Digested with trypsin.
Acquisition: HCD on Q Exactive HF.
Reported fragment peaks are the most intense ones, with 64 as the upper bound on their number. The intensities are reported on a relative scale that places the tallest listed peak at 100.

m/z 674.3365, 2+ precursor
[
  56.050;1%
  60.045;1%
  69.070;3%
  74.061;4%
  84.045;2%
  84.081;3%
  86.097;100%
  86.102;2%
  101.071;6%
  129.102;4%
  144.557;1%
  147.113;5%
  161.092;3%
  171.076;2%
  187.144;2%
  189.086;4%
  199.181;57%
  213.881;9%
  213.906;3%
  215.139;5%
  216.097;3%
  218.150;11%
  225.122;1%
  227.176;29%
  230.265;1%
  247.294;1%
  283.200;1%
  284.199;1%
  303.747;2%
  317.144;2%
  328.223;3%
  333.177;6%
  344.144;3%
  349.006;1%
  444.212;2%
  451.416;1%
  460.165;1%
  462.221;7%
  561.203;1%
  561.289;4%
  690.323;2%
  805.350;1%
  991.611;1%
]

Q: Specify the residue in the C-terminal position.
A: K (lysine).

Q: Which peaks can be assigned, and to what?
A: 60.045 imm S | 74.061 imm T | 84.045 imm E-18 | 84.081 imm K-17 | 86.097 imm L/I | 101.071 imm Q | 129.102 y1-18 | 147.113 y1 | 161.092 int(TS-28) | 171.076 int(TS-18) | 187.144 int(LT-28) | 189.086 int(TS) | 199.181 a2 | 215.139 int(LT) | 216.097 int(SQ) | 218.150 y2 | 227.176 b2 | 317.144 int(TSQ) | 328.223 b3 | 333.177 y3 | 344.144 int(DEV) | 444.212 y4-18 | 460.165 int(SQDE) | 462.221 y4 | 561.289 y5 | 805.350 y7

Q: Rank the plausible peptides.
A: ILTSQDEVEDAK - 99%

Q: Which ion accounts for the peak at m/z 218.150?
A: At m/z 218.150: y2, corresponding to the last 2 residues (AK), charge 1+.

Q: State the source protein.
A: Methionine aminopeptidase (map, A0A3F3GYI9), residues 249 to 260.